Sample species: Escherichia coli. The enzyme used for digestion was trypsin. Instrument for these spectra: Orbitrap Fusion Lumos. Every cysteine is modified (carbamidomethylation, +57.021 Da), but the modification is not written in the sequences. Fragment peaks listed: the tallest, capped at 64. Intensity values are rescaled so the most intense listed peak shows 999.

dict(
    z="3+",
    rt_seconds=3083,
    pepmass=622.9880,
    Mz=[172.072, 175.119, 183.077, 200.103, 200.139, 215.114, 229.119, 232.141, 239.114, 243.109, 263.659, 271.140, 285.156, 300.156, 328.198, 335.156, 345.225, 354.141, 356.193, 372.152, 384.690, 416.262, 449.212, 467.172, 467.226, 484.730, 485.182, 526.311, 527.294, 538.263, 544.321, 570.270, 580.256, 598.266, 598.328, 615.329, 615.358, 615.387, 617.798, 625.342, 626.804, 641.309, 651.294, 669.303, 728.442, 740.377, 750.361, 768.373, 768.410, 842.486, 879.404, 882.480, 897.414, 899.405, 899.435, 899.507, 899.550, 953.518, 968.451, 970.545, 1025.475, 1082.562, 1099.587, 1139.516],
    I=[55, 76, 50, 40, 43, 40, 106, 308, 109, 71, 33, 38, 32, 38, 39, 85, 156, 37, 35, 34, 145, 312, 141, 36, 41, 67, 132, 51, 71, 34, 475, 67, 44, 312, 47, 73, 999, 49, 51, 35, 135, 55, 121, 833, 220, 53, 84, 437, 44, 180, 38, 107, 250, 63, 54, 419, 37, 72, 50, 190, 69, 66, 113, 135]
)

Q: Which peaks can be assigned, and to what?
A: 175.119 = y1 +R, 232.141 = y2 +G, 345.225 = y3 +I, 416.262 = y4 +A, 544.321 = y5 +Q, 615.358 = y6 +A, 728.442 = y7 +L, 842.486 = y8 +N, 899.507 = y9 +G, 970.545 = y10 +A, 1099.587 = y11 +E, 239.114 = b2 +HT, 485.182 = b4 +MD, 598.266 = b5 +I, 669.303 = b6 +A, 335.156 = b6(2+), 768.373 = b7 +V, 384.690 = b7(2+), 897.414 = b8 +E, 449.212 = b8(2+), 968.451 = b9 +A, 484.730 = b9(2+), 1025.475 = b10 +G, 1139.516 = b11 +N, 626.804 = b12(2+) +L, 215.114 = y2-NH3, 328.198 = y3-NH3, 527.294 = y5-NH3, 598.328 = y6-NH3, 882.480 = y9-NH3, 953.518 = y10-NH3, 1082.562 = y11-NH3, 467.172 = b4-H2O, 580.256 = b5-H2O, 651.294 = b6-H2O, 750.361 = b7-H2O, 879.404 = b8-H2O, 617.798 = b12-H2O(2+), 570.270 = a5, 641.309 = a6, 740.377 = a7, 172.072 = internal GN, 200.103 = internal AQ, 229.119 = internal DI, 243.109 = internal AGN, 271.140 = internal AQA, 285.156 = internal GNL, 300.156 = internal DIA, 356.193 = internal AGNL, 372.152 = internal EAGN

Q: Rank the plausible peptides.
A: HTMDIAVEAGNLAQAIGR
Certainty: firm

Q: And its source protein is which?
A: Transcription termination/antitermination protein NusA (nusA, P0AFF8), residues 303 to 320.

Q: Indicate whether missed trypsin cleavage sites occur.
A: No.

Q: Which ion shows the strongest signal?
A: That's y6 at m/z 615.358, in other words the last 6 residues (AQAIGR), charge 1+.

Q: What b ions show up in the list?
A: b2, b4, b5, b6, b7, b8, b9, b10, b11 and b12.